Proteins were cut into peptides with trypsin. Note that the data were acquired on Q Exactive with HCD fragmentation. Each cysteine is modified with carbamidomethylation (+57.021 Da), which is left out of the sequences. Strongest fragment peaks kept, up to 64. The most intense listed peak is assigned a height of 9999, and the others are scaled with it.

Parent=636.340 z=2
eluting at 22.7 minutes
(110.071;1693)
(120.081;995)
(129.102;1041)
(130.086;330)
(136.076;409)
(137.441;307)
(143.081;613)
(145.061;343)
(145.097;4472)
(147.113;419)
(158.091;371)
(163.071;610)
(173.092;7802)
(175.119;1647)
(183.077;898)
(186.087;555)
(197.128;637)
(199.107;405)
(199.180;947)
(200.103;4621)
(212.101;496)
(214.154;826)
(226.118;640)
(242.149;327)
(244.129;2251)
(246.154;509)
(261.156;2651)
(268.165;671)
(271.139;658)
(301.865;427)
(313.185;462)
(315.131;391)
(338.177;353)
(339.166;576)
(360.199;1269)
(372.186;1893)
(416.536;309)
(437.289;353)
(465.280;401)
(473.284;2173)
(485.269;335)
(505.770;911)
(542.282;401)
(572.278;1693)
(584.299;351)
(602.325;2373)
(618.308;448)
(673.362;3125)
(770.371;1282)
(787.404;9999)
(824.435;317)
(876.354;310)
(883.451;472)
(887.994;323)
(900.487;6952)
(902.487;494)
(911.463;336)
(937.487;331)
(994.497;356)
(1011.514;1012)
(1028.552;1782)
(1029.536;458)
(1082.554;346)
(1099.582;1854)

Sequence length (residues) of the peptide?
Number of residues: 12.

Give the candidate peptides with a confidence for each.
TAAQINAEINAR
Estimated probability: 99%

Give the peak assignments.
143.08 [AA internal], 145.10 [a2], 158.09 [y1-NH3], 173.09 [b2], 175.12 [y1], 186.09 [NA internal], 200.10 [AQ internal], 214.15 [QI-CO internal], 226.12 [b3-H2O], 242.15 [QI internal], 244.13 [b3], 246.15 [y2], 271.14 [AAQ internal], 313.19 [AQI internal], 315.13 [NAE internal], 360.20 [y3], 372.19 [b4], 473.28 [y4], 485.27 [b5], 505.77 [y9-H2O++], 602.33 [y5], 673.36 [y6], 770.37 [y7-NH3], 787.40 [y7], 900.49 [y8], 1011.51 [y9-NH3], 1028.55 [y9], 1082.55 [y10-NH3], 1099.58 [y10]

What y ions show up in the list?
y1, y2, y3, y4, y5, y6, y7, y8, y9 and y10.

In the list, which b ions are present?
b2, b3, b4 and b5.

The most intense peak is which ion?
m/z 787.404 is labelled y7, which refers to the last 7 residues (NAEINAR), charge 1+.